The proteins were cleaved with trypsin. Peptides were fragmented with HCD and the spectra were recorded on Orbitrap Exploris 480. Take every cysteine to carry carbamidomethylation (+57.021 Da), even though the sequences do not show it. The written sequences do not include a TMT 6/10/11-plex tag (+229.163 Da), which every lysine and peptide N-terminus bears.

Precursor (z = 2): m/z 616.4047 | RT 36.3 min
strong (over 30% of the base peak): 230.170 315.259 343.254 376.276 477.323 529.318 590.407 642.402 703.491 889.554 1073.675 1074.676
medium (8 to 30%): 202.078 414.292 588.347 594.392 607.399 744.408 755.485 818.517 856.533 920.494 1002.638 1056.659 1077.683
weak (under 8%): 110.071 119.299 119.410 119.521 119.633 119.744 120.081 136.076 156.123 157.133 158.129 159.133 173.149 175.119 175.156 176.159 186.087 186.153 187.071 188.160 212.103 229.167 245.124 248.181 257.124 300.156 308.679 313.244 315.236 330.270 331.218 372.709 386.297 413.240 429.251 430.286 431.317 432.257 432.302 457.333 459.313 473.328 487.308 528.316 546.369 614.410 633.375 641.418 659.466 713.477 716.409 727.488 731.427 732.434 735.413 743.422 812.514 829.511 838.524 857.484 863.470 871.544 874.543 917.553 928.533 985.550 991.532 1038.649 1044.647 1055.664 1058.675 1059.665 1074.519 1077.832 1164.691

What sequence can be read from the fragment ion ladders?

Neutral mass 1230.795 Da (precursor m/z 616.4047, 2+).

y ions: C-terminus first, starting mass water plus a proton (19.018):
y1 376.276: +357.258 = K(+229.16)
y2 477.323: +101.047 = T
y3 590.407: +113.084 = L/I
y4 703.491: +113.084 = L/I
y5 818.517: +115.026 = D
y6 889.554: +71.037 = A
Beyond the last y ion, up to the whole peptide (MH+): 342.25 = L/I with the terminal +229.16

b ladder from the N-terminus, baseline proton = 1.007:
b1 343.254: +342.247 = L/I with the terminal +229.16
b2 414.292: +71.038 = A
b3 529.318: +115.026 = D
b4 642.402: +113.084 = L/I
b5 755.485: +113.083 = L/I
b6 856.533: +101.048 = T
From the end of the b ladder to the whole peptide (MH+, less water): 357.26 = K(+229.16)

The matched peptide reads IADILTK and has a calculated mass of 1230.795 Da. The steps do not tell L from I, so the letters chosen there are not shown by the ladders.

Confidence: 0.99
Fragment annotation:
| m/z | ion |
|---|---|
| 187.071 | AD internal |
| 230.170 | intact tag |
| 300.156 | ADI internal |
| 315.259 | a1 |
| 343.254 | b1 |
| 376.276 | y1 |
| 386.297 | a2 |
| 413.240 | ADIL internal |
| 414.292 | b2 |
| 459.313 | y2-H2O |
| 477.323 | y2 |
| 529.318 | b3 |
| 590.407 | y3 |
| 607.399 | p-H2O 2+ |
| 614.410 | a4 |
| 642.402 | b4 |
| 703.491 | y4 |
| 727.488 | a5 |
| 755.485 | b5 |
| 818.517 | y5 |
| 838.524 | b6-H2O |
| 856.533 | b6 |
| 871.544 | y6-H2O |
| 889.554 | y6 |
Likely also present: TVGEQLAGQFGVGLSR (3+, m/z 616.68): y1 175.119, b2 430.286, y4 432.257, b3 487.308, y6 588.347, y7 735.413, b5 744.408, y8 863.470, y9 920.494, b7 928.533, b8 985.550, y10 991.532